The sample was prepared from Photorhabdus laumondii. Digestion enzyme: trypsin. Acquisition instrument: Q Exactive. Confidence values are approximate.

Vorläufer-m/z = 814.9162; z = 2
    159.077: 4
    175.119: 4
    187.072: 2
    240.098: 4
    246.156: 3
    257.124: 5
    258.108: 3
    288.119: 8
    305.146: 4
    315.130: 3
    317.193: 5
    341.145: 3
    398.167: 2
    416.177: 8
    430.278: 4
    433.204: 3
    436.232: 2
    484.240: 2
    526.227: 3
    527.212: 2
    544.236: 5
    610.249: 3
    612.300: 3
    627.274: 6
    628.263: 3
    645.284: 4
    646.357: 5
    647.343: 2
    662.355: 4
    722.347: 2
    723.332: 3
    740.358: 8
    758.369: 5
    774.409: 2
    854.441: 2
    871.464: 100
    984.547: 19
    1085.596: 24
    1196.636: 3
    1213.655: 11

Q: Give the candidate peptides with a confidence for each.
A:
* TGEQQTLPQSEIAAR (confident)

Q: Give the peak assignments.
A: 175.12 (y1 +R), 246.16 (y2 +A), 317.19 (y3 +A), 430.28 (y4 +I), 646.36 (y6 +SE), 774.41 (y7 +Q), 871.46 (y8 +P), 436.23 (y8^2), 984.55 (y9 +L), 1085.60 (y10 +T), 1213.66 (y11 +Q), 159.08 (b2 +TG), 288.12 (b3 +E), 416.18 (b4 +Q), 544.24 (b5 +Q), 645.28 (b6 +T), 758.37 (b7 +L), 854.44 (y8-17), 1196.64 (y11-17), 662.36 (y12-18^2), 398.17 (b4-18), 526.23 (b5-18), 527.21 (b5-17), 627.27 (b6-18), 628.26 (b6-17), 740.36 (b7-18), 187.07 (internal-GE), 240.10 (internal-EQ-18), 257.12 (internal-QQ), 258.11 (internal-EQ), 315.13 (internal-GEQ)

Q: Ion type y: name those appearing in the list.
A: y1, y2, y3, y4, y6, y7, y8, y9, y10 and y11.

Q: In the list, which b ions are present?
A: b2, b3, b4, b5, b6 and b7.